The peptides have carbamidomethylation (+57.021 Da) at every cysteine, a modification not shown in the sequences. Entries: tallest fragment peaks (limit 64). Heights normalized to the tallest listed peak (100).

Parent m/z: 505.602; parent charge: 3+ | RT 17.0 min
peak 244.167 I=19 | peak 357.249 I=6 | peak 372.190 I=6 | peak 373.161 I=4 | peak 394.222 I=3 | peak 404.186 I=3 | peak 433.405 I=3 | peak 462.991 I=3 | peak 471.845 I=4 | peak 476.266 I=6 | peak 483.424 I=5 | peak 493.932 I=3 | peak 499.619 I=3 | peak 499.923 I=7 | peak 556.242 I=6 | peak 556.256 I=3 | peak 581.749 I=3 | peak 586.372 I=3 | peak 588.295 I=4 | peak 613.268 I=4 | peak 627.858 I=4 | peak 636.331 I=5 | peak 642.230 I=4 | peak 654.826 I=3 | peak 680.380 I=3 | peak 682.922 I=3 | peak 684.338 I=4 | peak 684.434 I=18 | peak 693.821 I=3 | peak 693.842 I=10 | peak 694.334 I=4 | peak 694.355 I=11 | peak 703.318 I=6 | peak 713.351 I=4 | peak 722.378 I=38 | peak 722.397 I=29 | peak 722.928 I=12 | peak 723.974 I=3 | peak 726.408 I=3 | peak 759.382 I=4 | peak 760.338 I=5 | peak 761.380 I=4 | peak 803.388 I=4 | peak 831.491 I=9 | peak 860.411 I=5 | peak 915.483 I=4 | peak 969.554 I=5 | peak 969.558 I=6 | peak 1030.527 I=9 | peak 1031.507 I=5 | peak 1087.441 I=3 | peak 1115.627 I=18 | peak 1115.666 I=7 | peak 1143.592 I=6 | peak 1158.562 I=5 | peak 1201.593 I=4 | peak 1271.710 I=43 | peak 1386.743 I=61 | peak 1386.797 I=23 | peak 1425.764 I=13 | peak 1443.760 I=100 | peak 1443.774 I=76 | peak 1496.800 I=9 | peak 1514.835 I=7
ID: AGDGVFHFVVEIPK
How sure: very strong, 98%
Modified residues: none; Molecular formula: C72H107N17O19; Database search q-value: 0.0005; Observed mass: 1513.784 Da; Residues whose order the peaks leave open: G4-V5, F6-H7, V9-E11, P13-K14
Peaks accounted for: 244.167 [y2] | 357.249 [y3] | 684.434 [y6] | 831.491 [y7] | 1115.627 [y9] | 1271.710 [y11] | 1386.743 [y12] | 1443.760 [y13] | 722.378 [y13^2+] | 1158.562 [b11] | 636.331 [b12^2+] | 476.266 [y8-NH3^2+] | 627.858 [y11-NH3^2+] | 1425.764 [y13-H2O] | 499.923 [prec-NH3^3+]

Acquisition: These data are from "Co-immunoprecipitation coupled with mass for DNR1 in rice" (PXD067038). Species sampled: Oryza sativa. Recorded for this sample: strain: Zhonghua 11; genotype: pAct::DNR1-Flag transgenic; treatment: anti-Flag co-immunoprecipitation of DNR1-Flag; extract: anti-Flag immunoprecipitate, gel band. Proteolysis: trypsin. Fragmentation: CID; instrument: autoflex.